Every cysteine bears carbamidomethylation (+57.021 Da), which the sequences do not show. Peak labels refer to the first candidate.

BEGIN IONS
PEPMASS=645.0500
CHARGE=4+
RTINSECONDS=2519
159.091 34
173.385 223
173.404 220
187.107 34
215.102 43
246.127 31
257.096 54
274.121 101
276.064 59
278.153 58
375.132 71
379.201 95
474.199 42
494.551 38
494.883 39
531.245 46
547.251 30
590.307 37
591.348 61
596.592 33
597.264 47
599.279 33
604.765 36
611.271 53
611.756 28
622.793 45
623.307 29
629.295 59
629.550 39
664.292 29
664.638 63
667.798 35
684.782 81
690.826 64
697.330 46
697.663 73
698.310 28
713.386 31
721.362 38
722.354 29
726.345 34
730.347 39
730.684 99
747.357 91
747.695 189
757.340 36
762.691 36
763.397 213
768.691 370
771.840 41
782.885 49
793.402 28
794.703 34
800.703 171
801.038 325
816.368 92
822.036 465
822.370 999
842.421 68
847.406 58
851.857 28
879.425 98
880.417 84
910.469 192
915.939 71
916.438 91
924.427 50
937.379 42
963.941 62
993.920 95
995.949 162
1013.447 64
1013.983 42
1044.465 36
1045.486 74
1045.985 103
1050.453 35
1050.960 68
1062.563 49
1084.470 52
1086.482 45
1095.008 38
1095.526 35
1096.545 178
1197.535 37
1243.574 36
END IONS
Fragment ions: 278.153 y2 +MK, 379.201 y3 +T, 591.348 y5 +LV, 763.397 y7 +GD, 910.469 y8 +F, 1096.545 y9 +W, 1243.574 y10 +M[Oxidation], 690.826 y11 2+ +H, 726.345 y12 2+ +A, 782.885 y13 2+ +I, 847.406 y14 2+ +E, 915.939 y15 2+ +H, 995.949 y16 2+ +C, 664.292 y16 3+, 1045.486 y17 2+ +V, 697.330 y17 3+, 1095.008 y18 2+ +V, 730.347 y18 3+, 768.691 y19 3+ +D, 822.036 y20 3+ +C, 274.121 b2 +IC, 1197.535 b10, 599.279 b10 2+, 667.798 b11 2+ +H, 494.551 b12 3+ +M[Oxidation], 993.920 b16 2+, 1050.453 b17 2+ +L, 246.127 a2, 375.132 CDV internal, 474.199 CDVV internal, 159.091 immonium W, 494.883 b12 3+ M+1, 697.663 y17 3+ M+1, 730.684 y18 3+ M+1, 822.370 y20 3+ M+1, 916.438 y15 2+ M+1, 1045.985 y17 2+ M+1, 1050.960 b17 2+ M+1
Matches:
* ICDVVCHEIAHM[Oxidation]WFGDLVTMK [99%]
Molecular formula: C113H173N29O32S4
Monoisotopic mass: 2576.1684 Da
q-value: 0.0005
Protein match: Aminopeptidase (pepN, A0A0D8FXE1)
Neutral mass: 2576.171 Da
Order not fixed by the main ion series: G15-D16, M20-K21

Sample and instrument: Sample source (organism): Ferrimicrobium acidiphilum DSM 19497. Conditions of this sample: run type: fraction series; strain: DSM 19497; material: cells; fraction: basic reverse phase fraction 03. Digestion: trypsin. Spectra from Orbitrap Fusion, fragmentation method HCD.